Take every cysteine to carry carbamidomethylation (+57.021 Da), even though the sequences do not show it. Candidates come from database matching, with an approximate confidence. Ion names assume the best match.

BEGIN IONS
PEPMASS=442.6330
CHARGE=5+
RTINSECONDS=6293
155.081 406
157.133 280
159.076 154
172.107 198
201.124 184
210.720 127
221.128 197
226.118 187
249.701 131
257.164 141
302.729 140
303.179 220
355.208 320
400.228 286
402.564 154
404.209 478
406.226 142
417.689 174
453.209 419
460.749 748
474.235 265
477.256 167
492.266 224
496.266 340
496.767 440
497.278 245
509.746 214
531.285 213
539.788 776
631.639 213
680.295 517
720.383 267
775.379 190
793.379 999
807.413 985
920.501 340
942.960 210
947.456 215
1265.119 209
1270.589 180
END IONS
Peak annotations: PG internal at 155.081, SA internal at 159.076, a(3) at 172.107, LS internal at 201.124, PGA internal at 226.118, y(5)^2 at 303.179, y(3) at 355.208, y(7)^2 at 404.209, SDLH internal at 453.209, y(8)^2 at 460.749, b(10)^2 at 474.235, y(4) at 492.266, y(9)^2 at 496.266, b(11)^2 at 509.746, y(10)^2 at 539.788, b(7) at 680.295, y(6) at 720.383, b(8)-H2O at 775.379, b(8) at 793.379, y(7) at 807.413, y(8) at 920.501, b(10) at 947.456
Interpretation: AAGHLDDLPGALSALSDLHAHK
Conf.: very high
Alternatives: n/a
Modified residues: none
Elemental formula: C96H153N29O31
Bonds covered: 12 of 21
Cleavage: one end was not made by the enzyme
Stretches of unproven order: A1-D7, P9-G10, A20-K22

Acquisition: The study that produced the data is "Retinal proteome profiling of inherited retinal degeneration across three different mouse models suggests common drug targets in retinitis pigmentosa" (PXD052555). The sample originates from Mus musculus. Experimental condition: material: retina; genotype: Pde6b rd10 homozygous; health: retinitis pigmentosa model; time: postnatal day 38; setting: dark rearing to postnatal day 28, then cyclic light rearing for 9 days; sex: male. Proteins were proteolysed with trypsin. The spectra come from Q Exactive, and fragmentation was by HCD.